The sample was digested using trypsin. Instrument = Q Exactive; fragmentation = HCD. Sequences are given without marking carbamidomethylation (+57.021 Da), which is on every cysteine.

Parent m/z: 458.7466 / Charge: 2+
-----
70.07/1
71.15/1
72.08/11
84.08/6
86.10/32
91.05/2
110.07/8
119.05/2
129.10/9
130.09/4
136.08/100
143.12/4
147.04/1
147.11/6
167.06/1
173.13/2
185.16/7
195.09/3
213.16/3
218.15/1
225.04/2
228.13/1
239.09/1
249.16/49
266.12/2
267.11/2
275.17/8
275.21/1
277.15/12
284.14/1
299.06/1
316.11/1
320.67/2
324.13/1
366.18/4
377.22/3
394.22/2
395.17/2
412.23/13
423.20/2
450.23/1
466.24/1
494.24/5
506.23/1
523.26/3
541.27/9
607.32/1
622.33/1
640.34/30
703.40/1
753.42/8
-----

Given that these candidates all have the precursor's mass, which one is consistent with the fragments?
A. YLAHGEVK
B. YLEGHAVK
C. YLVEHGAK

C: YLVEHGAK.

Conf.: 99%
Peak labels: y1 at 147.11, y2 at 218.15, y3 at 275.17, y4 at 412.23, y5 at 541.27, y6 at 640.34, y6(2+) at 320.67, y7 at 753.42, y7(2+) at 377.22, b2 at 277.15, y1-H2O at 129.10, y1-NH3 at 130.09, y4-H2O at 394.22, y5-H2O at 523.26, y6-H2O at 622.33, a2 at 249.16, precursor-NH3(2+) at 450.23, int(LV-CO) at 185.16, int(HG) at 195.09, int(LV) at 213.16, int(HGA) at 266.12, int(EH) at 267.11, int(EHG) at 324.13, int(VEH) at 366.18, int(EHGA) at 395.17, int(VEHG) at 423.20, imm. V at 72.08, imm. K-NH3 at 84.08, imm. L/I at 86.10, imm. H at 110.07, imm. Y at 136.08